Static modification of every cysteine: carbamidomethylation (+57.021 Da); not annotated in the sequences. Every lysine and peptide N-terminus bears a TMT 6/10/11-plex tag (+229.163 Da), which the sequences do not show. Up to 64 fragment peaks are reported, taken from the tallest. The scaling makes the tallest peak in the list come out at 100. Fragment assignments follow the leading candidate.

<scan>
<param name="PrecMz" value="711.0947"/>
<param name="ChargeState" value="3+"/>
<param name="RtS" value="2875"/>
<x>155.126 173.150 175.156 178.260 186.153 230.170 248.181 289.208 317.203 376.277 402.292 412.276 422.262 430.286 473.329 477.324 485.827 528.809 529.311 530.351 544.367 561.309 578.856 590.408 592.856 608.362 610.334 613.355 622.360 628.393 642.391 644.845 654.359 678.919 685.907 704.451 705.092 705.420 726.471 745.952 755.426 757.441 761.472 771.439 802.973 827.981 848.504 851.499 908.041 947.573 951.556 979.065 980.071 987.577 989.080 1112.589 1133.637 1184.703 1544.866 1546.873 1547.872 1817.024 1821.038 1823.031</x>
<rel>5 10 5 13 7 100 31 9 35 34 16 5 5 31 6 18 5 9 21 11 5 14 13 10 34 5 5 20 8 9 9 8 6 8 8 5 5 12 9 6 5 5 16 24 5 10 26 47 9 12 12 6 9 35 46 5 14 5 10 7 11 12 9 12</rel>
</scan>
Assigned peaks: 376.277 (y1 +K), 477.324 (y2 +T), 590.408 (y3 +L), 704.451 (y4 +N), 761.472 (y5 +G), 848.504 (y6 +S), 947.573 (y7 +V), 1133.637 (y9 +GE), 745.952 (y10(2+) +K), 802.973 (y11(2+) +N), 851.499 (y12(2+) +P), 908.041 (y13(2+) +L), 317.203 (b1 +S), 430.286 (b2 +L), 1184.703 (b7), 592.856 (b7(2+)), 642.391 (b8(2+) +V), 685.907 (b9(2+) +S), 771.439 (b11(2+) +GN), 827.981 (b12(2+) +L), 412.276 (b2-18), 289.208 (a1), 402.292 (a2), 705.092 (precursor-18(3+)), 705.420 (precursor-17(3+)), 755.426 (internal-PNKGE), 230.170 (whole tag)
Best hit: SLPNKGEVSGNLTK
Confidence: 90%
Runners-up: SIPNKGEVSGNLTK 5%
I/L variants: identical fragment masses.
Chemical formula: C85[13C]12H166N21[15N]3O28; Calculated mass: 2130.2617 Da; Mass error: +0.3 ppm; Residues the ladder does not order: G6-E7

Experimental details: Sample from Cricetulus griseus. Sample conditions: tmt channels: CHO-K1-IgG cells, CHL-YN-IgG cells, lung tissue (triplicates); fraction: 12. The proteins had been digested by trypsin. Measured on Orbitrap Fusion Lumos (HCD).